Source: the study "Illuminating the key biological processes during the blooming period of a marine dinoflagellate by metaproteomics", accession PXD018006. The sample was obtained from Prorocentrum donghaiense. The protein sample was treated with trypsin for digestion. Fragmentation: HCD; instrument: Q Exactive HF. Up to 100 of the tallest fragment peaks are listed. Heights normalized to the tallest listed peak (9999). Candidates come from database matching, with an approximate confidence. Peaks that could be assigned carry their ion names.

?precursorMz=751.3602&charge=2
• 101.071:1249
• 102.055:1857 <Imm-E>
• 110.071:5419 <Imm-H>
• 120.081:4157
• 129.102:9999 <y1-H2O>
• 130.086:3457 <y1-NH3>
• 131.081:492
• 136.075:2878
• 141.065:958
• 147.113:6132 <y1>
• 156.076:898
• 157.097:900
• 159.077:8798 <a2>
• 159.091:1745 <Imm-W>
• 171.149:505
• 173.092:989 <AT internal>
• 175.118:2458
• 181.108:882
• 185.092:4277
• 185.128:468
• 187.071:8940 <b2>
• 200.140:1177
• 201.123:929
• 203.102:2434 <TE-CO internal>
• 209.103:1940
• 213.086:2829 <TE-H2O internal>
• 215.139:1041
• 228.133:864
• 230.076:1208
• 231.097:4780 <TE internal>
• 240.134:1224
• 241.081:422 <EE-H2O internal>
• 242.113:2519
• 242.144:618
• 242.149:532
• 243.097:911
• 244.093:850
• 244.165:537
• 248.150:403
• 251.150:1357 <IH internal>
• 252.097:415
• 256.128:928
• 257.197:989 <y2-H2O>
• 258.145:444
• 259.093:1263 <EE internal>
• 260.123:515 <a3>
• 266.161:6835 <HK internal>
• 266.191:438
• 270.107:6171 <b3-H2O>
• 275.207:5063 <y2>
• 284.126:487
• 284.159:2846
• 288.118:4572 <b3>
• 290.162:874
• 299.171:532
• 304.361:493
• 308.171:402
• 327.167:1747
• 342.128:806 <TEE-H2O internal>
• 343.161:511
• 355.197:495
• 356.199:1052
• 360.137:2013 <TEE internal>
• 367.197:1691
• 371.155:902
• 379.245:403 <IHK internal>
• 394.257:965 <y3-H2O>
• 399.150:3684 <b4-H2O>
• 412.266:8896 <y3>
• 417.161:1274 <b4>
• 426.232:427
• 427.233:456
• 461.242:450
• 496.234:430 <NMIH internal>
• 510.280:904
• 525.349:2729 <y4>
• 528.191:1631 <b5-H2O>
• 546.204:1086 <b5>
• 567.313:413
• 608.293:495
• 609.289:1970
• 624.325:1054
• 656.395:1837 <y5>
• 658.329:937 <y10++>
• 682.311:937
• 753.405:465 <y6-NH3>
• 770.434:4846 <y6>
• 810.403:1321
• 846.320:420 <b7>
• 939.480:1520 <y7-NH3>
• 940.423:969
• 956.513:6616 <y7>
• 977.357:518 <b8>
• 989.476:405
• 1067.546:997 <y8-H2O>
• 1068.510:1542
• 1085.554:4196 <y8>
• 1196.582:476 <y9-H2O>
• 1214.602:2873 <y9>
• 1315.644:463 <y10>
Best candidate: DATEEWNMIHKK [99%]
Molecular formula: C65H100N18O21S | Calculated mass: 1500.7031 Da | Mass error: +1.8 ppm | Share of listed intensity explained: 69% | Precursor neutral mass: 1500.706 Da | Stretches of unproven order: D1-A2